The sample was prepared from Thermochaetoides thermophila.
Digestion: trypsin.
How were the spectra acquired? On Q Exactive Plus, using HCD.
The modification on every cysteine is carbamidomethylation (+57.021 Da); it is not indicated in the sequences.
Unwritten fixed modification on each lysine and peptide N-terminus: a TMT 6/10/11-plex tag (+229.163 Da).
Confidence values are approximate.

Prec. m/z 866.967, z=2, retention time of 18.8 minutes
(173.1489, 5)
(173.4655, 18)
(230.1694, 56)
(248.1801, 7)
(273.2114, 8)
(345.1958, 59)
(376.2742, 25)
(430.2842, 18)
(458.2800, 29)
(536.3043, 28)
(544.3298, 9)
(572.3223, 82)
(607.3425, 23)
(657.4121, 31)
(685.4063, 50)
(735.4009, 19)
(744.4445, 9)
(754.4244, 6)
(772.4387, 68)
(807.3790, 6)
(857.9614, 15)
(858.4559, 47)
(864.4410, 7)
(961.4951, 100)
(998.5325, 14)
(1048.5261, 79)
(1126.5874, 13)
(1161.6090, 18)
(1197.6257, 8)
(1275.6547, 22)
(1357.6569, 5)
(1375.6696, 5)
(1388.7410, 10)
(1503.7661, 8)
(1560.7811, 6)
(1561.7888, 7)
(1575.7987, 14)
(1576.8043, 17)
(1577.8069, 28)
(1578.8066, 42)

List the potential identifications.
DINISPEQACK
How sure: very strong, 99%

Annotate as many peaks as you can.
y1 (376.2742), y2 (536.3043), y3 (607.3425), y4 (735.4009), y5 (864.4410), y6 (961.4951), y7 (1048.5261), y8 (1161.6090), y9 (1275.6547), y10 (1388.7410), b1 (345.1958), b2 (458.2800), b3 (572.3223), b4 (685.4063), b5 (772.4387), b7 (998.5325), b8 (1126.5874), b9 (1197.6257), b10 (1357.6569), b5-H2O (754.4244), a2 (430.2842), a3 (544.3298), a4 (657.4121), a5 (744.4445), precursor-H2O++ (857.9614), precursor-NH3++ (858.4559), intact tag (230.1694)

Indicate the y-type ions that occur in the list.
y1, y2, y3, y4, y5, y6, y7, y8, y9 and y10.